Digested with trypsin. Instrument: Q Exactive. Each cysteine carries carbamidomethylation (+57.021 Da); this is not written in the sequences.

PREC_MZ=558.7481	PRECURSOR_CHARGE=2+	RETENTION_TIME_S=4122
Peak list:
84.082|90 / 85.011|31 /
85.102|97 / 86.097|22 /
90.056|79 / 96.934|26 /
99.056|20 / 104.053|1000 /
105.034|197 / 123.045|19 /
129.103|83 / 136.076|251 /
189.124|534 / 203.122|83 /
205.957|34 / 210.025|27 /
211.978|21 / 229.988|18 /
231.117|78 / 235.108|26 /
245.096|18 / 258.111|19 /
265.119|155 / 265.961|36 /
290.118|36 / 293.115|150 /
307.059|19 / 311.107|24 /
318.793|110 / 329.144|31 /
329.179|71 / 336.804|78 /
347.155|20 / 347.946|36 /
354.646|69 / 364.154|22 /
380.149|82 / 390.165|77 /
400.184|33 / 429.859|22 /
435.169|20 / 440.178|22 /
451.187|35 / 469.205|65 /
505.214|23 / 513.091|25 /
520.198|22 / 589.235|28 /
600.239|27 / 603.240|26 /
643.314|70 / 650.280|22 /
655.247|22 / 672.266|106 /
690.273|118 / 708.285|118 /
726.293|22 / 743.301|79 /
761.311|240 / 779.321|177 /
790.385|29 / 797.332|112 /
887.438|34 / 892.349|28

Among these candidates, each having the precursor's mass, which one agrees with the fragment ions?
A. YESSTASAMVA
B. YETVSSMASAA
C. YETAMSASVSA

A fits best.

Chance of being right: 0.99
Labelled peaks: y1+ = 90.056 | y2+ = 189.124 | b2+ = 293.115 | b3+ = 380.149 | b7+ = 726.293 | b8+ = 797.332 | b7-H2O+ = 708.285 | b8-H2O+ = 779.321 | a2+ = 265.119 | int(MV-CO) = 203.122 | int(MV) = 231.117 | int(SAM) = 290.118 | int(SSTA) = 347.155 | immonium M = 104.053 | immonium Y = 136.076